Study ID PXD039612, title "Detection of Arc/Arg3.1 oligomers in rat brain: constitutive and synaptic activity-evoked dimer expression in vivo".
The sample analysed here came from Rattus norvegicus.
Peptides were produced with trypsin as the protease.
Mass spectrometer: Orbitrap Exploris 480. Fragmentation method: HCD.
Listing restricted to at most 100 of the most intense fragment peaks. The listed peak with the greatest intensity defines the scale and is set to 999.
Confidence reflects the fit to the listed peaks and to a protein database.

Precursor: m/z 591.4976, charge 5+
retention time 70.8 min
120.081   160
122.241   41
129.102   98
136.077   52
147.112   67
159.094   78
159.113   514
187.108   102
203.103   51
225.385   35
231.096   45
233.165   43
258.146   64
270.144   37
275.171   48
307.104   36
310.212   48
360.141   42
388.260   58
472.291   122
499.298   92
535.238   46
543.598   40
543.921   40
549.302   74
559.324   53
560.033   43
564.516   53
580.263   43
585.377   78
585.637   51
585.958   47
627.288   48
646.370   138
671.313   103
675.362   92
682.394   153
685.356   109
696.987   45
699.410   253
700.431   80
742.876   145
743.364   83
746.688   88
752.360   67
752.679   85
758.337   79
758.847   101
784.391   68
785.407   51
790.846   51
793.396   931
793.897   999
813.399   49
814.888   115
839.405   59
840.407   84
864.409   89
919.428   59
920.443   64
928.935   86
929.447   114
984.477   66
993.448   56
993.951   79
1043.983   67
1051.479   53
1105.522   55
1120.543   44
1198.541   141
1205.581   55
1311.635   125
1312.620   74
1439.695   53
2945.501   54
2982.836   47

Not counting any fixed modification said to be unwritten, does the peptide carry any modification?
Yes, record propionamide on C14.

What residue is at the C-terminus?
K = lysine.

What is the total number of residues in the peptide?
26 amino acid residues.

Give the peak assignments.
y1 +K = 147.112; y6 = 675.362; y10 = 1105.522; y12²⁺ +HV = 671.313; y13²⁺ +C(+71.04) = 758.337; y14²⁺ +I = 814.888; y14³⁺ = 543.598; y15²⁺ +V = 864.409; y16²⁺ +E = 928.935; y17²⁺ +E = 993.448; y18²⁺ +T = 1043.983; y20³⁺ +PA = 752.360; b4 = 472.291; b5 +L = 585.377; b6 +N = 699.410; b10²⁺ = 549.302; y1-H2O = 129.102; y16-NH3²⁺ = 920.443; b6-NH3 = 682.394; internal PAT = 270.144; internal PVL = 310.212; internal TEE = 360.141; imm F = 120.081; y17²⁺ 13C = 993.951

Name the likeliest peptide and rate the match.
KFPVLNPATEEVIC(+71.04)HVEEGDKADVDK
Estimated probability: 85%
Alternative assignments: none